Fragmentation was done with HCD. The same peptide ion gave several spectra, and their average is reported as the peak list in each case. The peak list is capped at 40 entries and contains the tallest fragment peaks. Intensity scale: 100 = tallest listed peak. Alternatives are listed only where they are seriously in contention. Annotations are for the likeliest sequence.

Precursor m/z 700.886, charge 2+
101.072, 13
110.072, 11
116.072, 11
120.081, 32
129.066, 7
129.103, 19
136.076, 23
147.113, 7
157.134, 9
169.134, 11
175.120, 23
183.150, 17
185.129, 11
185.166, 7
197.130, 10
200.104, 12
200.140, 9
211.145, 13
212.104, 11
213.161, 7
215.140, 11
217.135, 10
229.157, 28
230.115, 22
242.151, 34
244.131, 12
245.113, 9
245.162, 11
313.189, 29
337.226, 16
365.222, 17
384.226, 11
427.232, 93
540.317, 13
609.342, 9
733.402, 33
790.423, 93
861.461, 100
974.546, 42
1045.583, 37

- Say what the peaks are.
  175.120 → y1+
733.402 → y6+
790.423 → y7+
861.461 → y8+
974.546 → y9+
1045.583 → y10+
427.232 → b4+
540.317 → b5+
200.140 → a2+
129.066 → AG internal
157.134 → AI-CO internal
185.129 → AI internal
200.104 → QA internal
242.151 → LQ internal
313.189 → LQA internal
384.226 → QAIA internal
101.072 → imm Q
120.081 → imm F

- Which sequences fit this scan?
  (carb)-ALQAIAGPFSQVR
Reliability: 99%

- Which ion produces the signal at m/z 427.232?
  The ion b4+ gives the peak at m/z 427.232; it corresponds to the first 4 residues (ALQA), charge 1+.

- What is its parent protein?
  KHG/KDPG aldolase (eda, P0A955), residues 145 to 157.

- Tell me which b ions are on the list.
  b4 and b5.

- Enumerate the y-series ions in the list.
  y1, y6, y7, y8, y9 and y10.